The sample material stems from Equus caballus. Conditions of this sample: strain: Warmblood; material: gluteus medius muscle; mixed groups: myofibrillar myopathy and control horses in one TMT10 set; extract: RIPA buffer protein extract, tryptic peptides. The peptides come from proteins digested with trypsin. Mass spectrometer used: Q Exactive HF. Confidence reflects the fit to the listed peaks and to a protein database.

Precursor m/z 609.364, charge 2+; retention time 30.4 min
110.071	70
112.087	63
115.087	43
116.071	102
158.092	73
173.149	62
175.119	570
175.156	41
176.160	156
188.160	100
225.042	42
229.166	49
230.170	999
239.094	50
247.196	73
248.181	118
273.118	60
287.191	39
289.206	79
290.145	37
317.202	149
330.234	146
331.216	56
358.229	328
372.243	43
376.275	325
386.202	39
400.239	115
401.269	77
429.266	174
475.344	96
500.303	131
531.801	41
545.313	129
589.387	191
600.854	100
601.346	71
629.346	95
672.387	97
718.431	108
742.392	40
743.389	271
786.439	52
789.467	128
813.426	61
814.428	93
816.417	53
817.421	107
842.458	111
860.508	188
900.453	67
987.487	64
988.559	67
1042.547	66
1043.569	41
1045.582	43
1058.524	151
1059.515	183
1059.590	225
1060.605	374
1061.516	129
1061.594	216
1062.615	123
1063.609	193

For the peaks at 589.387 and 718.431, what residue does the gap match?
Observed 129.044, residue mass 129.043, matched to glutamate (E).

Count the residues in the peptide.
A total of 7 residues.

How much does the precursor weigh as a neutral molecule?
1216.713 Da, from (m/z − 1.00728) × 2.

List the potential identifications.
[+229.1629]-QAAENVK[+229.1629], probability 0.99

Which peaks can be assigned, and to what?
376.275 y1
475.344 y2
589.387 y3
718.431 y4
789.467 y5
860.508 y6
358.229 b1
429.266 b2
500.303 b3
629.346 b4
743.389 b5
842.458 b6
330.234 a1
401.269 a2
601.346 a4
600.854 p-NH3++
230.170 cleaved tag